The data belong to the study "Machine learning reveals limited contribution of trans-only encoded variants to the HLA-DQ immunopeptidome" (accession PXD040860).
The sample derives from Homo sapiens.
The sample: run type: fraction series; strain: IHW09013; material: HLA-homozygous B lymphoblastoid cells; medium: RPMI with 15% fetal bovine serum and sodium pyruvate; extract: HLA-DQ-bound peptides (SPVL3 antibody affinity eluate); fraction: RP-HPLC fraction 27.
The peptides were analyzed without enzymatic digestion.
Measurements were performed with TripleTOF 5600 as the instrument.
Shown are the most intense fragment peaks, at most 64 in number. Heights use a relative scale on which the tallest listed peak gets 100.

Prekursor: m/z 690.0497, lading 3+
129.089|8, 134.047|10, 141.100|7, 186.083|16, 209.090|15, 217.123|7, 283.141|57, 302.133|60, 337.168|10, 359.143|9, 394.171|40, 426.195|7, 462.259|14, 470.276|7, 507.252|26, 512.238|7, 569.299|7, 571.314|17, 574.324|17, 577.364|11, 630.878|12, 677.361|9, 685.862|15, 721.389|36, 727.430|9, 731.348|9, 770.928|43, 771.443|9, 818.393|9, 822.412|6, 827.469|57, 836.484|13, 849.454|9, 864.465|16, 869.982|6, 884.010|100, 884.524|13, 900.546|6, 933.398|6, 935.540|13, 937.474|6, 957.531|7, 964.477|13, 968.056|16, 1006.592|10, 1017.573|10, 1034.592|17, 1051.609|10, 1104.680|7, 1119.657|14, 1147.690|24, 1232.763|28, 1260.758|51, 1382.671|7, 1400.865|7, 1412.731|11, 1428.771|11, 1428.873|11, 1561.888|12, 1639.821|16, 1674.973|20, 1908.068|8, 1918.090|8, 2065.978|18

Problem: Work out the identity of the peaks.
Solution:
| m/z | ion |
|---|---|
| 134.047 | y1 +D |
| 302.133 | y3 +PA |
| 1104.680 | y10 |
| 1561.888 | y14 |
| 1674.973 | y15 +L |
| 209.090 | b2 +[Gln->pyro-Glu]-QP |
| 394.171 | b4 +GQ |
| 507.252 | b5 +L |
| 964.477 | b9 |
| 685.862 | b12++ +IRH |
| 721.389 | b13++ +A |
| 770.928 | b14++ +V |
| 827.469 | b15++ +L |
| 884.010 | b16++ +L |
| 968.056 | b18++ +PA |
| 677.361 | b12-NH3++ |
| 1918.090 | b18-NH3 |
| 283.141 | int. PGQ |
| 727.430 | int. PFNVIR |
| 771.443 | b14++ 13C |
| 884.524 | b16++ 13C |

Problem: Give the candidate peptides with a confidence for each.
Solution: [Gln->pyro-Glu]-QPGQLPFNVIRHAVLLPAD
Reliability: 99%

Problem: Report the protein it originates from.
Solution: Semaphorin-4A (SEMA4A, Q9H3S1), residues 295 to 313.